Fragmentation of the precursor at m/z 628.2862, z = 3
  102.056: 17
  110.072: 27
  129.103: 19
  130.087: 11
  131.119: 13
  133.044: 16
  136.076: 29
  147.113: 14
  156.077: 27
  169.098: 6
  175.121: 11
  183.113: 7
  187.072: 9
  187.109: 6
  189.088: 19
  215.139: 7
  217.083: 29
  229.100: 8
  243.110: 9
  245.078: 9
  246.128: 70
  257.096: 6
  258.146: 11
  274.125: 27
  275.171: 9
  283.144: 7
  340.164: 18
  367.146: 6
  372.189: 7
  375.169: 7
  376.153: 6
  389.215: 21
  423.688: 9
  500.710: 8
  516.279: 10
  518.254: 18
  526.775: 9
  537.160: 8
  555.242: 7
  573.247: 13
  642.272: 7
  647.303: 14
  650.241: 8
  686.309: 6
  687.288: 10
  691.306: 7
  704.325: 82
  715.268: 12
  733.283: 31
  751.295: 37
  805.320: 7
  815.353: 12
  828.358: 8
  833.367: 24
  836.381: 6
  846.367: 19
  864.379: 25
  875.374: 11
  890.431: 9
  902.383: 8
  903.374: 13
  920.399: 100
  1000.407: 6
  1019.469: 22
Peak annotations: [(147.113, "y1 +K"), (275.171, "y2 +Q"), (389.215, "y3 +N"), (518.254, "y4 +E"), (647.303, "y5 +E"), (704.325, "y6 +G"), (833.367, "y7 +E"), (920.399, "y8 +S"), (1019.469, "y9 +V"), (274.125, "b2 +LC(cam)"), (650.241, "b6"), (751.295, "b7 +T"), (864.379, "b8 +L"), (129.103, "y1-H2O"), (130.087, "y1-NH3"), (258.146, "y2-NH3"), (372.189, "y3-NH3"), (686.309, "y6-H2O"), (815.353, "y7-H2O"), (902.383, "y8-H2O"), (903.374, "y8-NH3"), (733.283, "b7-H2O"), (846.367, "b8-H2O"), (246.128, "a2"), (836.381, "a8"), (169.098, "int VS-H2O"), (187.072, "int EG"), (187.109, "int VS"), (189.088, "int DT-CO"), (215.139, "int TL"), (217.083, "int DT"), (243.110, "int NQ"), (102.056, "Imm-E"), (133.044, "Imm-C(cam)")]
Proposed sequence: LC(cam)SSSDTLVSEGEENQK - 99%
PTMs: carbamidomethylation on C2
Molecular formula: C74H123N21O34S
Theoretical neutral mass: 1881.8262 Da
Cleavages seen: 12 of 16
Protein match: Protein FAM83B (FAM83B, Q5T0W9)

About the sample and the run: The biological source of the sample is Homo sapiens. Sample details: material: colorectal tissue, microdissected cells (FFPE); clinical group: adenoma. Digestion: trypsin. Which fragmentation method? HCD.